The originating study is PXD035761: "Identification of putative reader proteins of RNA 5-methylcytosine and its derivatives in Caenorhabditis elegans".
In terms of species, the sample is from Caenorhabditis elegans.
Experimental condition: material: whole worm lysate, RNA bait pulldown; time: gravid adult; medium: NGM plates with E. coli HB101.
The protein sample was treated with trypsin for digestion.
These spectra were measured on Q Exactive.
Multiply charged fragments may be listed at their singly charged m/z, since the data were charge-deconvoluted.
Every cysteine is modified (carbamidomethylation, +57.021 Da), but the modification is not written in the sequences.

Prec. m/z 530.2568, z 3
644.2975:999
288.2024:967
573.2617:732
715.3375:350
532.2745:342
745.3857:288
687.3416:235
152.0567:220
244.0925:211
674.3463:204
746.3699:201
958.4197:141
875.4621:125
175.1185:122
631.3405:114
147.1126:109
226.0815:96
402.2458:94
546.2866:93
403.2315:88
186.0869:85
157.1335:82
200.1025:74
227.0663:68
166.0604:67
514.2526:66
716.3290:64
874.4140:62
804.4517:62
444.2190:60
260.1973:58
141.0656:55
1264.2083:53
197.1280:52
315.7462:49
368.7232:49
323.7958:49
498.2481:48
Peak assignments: 175.1185 -> y1 | 200.1025 -> AQ internal | 244.0925 -> QD internal | 288.2024 -> y2 | 403.2315 -> y3 | 444.2190 -> b4 | 532.2745 -> y4 | 573.2617 -> b5 | 631.3405 -> y5 | 644.2975 -> b6 | 687.3416 -> a7 | 715.3375 -> b7 | 746.3699 -> y6 | 958.4197 -> b9
Rank 1: RSAEEAAQDVEN[Deamidated]LR [near certain]
Molecular formula: C63H105N21O27; Calculated monoisotopic mass: 1587.7489 Da; Precursor mass error: -0.2 ppm; Backbone bonds with an ion: 10 of 13; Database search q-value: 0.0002; Protein: Nuclear anchorage protein 1 (anc-1, Q9N4M4); Species: Caenorhabditis elegans; Observed mass: 1587.749 Da